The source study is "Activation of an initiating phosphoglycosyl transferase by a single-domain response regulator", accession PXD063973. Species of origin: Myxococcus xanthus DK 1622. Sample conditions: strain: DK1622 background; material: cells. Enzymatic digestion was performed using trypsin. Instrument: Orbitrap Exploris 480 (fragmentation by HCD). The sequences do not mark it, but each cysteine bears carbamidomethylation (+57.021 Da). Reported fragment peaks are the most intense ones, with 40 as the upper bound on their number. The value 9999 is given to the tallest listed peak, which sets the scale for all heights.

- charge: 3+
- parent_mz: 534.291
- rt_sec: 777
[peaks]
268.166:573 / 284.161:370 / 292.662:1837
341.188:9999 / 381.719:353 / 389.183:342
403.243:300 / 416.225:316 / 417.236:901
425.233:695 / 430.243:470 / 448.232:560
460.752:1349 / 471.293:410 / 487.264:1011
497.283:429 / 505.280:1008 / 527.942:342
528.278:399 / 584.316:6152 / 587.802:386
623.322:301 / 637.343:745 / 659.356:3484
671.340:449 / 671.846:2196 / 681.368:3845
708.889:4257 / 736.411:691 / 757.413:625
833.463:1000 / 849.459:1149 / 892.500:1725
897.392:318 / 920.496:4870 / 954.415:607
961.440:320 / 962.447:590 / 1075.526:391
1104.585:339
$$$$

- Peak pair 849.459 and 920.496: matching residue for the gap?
  That is a gap of 71.037, so it matches alanine (A) (residue mass 71.037).

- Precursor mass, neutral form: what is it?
  1599.851 Da [(m/z − 1.00728) × 3].

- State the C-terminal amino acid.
  R (arginine).

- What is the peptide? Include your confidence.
  SPVGRPPSAAPPGPSAR [very strong, 99%]

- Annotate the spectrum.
  430.243 → y4
487.264 → y5
584.316 → y6
292.662 → y6++
681.368 → y7
1104.585 → y12
659.356 → y14++
708.889 → y15++
757.413 → y16++
505.280 → y16+++
284.161 → b3
497.283 → b5
849.459 → b9
425.233 → b9++
920.496 → b10
460.752 → b10++
416.225 → b9-H2O++
892.500 → a10